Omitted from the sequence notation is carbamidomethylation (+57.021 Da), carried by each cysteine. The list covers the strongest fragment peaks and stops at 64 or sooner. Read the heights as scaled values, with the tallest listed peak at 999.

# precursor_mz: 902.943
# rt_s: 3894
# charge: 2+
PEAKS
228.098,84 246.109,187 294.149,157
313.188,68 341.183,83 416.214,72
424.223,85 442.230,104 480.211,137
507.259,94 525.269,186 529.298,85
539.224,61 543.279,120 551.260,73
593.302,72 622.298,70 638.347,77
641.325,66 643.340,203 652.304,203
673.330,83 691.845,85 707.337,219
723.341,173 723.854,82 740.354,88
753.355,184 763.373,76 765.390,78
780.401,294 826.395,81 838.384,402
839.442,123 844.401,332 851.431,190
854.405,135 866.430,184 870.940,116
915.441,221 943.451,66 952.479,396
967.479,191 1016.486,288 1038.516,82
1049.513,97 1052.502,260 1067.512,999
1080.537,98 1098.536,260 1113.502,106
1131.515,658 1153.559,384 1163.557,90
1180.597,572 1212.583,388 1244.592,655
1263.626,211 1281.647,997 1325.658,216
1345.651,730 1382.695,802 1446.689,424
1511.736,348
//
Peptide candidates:
#1 SGTLTTLDTAHNIADM[Oxidation]K (near certain)
Modified residues: oxidation on M16 | Calculated mass: 1803.8673 Da | Explained intensity: 70% | Backbone bonds with an ion: 12 of 16 | Species: Toxoplasma gondii | Order taken from the database: S1-T3, A14-D15, M16-K17
Fragment annotation: y10-CH4SO 1067.512; y12-CH4SO 1281.647; y13-CH4SO 1382.695; y12 1345.651; y10 1131.515; y11 1244.592; y11-CH4SO 1180.597; y13 1446.689; b12 1212.583; b15 1511.736; y7 844.401; y14++ 780.401; y9 1016.486; b11 1098.536; y8 915.441; y6 707.337; b13 1325.658; y6-CH4SO 643.340; b3 246.109; y2 294.149; y4 480.211; b6-H2O 543.279; precursor-CH4SO++ 870.940; y10-H2O 1113.502; b5-H2O 442.230; b11-H2O 1080.537; y5-CH4SO 529.298; b3-H2O 228.098; y12++ 673.330; b4-H2O 341.183; y13++ 723.854; y7-H2O 826.395; y4-CH4SO 416.214; y5 593.302; y12-CH4SO++ 641.325

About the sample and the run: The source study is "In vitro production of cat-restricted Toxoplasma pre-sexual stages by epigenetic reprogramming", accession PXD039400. The study covers Homo sapiens and Toxoplasma gondii RH. Sample details: strain: RH AP2XII-1 mAID / AP2XI-2 mAID; material: infected human foreskin fibroblast cells; genotype: AP2XII-1 and AP2XI-2 conditional double knockdown (auxin-inducible degron); treatment: indole-3-acetic acid (AP2 depletion); time: 48 h; medium: DMEM with 10% fetal bovine serum. The enzyme used for digestion was trypsin. Note that the instrument was Q Exactive HF.